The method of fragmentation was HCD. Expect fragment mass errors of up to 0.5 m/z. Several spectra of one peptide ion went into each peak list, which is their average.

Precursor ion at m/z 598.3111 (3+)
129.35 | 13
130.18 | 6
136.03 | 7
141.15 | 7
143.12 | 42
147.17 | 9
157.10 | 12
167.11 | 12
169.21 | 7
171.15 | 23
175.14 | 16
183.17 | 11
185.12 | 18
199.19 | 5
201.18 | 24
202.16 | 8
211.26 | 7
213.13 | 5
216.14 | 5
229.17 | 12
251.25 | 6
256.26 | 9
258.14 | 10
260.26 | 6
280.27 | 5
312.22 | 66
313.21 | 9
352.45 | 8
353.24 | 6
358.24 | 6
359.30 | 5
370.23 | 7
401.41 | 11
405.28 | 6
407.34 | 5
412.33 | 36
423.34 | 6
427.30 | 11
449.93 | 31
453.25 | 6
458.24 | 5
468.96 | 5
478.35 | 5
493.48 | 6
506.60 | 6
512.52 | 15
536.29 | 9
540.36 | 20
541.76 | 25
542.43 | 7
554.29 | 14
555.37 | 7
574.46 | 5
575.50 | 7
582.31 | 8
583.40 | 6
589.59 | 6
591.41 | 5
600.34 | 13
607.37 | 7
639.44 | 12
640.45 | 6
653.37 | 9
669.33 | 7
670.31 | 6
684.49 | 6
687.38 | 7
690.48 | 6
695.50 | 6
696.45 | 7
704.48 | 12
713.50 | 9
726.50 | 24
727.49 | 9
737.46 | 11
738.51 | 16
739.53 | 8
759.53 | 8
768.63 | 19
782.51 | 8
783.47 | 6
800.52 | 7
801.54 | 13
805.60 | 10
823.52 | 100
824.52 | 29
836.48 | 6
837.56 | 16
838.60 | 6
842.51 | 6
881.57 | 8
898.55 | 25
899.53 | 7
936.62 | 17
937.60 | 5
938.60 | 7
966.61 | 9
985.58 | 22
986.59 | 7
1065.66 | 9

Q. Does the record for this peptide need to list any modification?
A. The answer is no.

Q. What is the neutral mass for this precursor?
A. The value is 1791.911 Da, the product of (m/z − 1.00728) and 3.

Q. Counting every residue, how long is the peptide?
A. 17 residues.

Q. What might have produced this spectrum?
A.
- GLSPASNTELPSVIDHR (0.99)

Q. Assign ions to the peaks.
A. 175.14 is y1 | 312.22 is y2 | 427.30 is y3 | 540.36 is y4 | 639.44 is y5 | 726.50 is y6 | 823.52 is y7 | 412.33 is y7++ | 936.62 is y8 | 468.96 is y8++ | 1065.66 is y9 | 768.63 is y14++ | 541.76 is y15+++ | 171.15 is b2 | 258.14 is b3 | 759.53 is y14-H2O++ | 143.12 is a2 | 640.45 is y5 M+1 | 727.49 is y6 M+1 | 824.52 is y7 M+1 | 937.60 is y8 M+1

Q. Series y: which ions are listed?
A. y1, y2, y3, y4, y5, y6, y7, y8, y9, y14 and y15.

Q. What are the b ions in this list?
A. b2 and b3.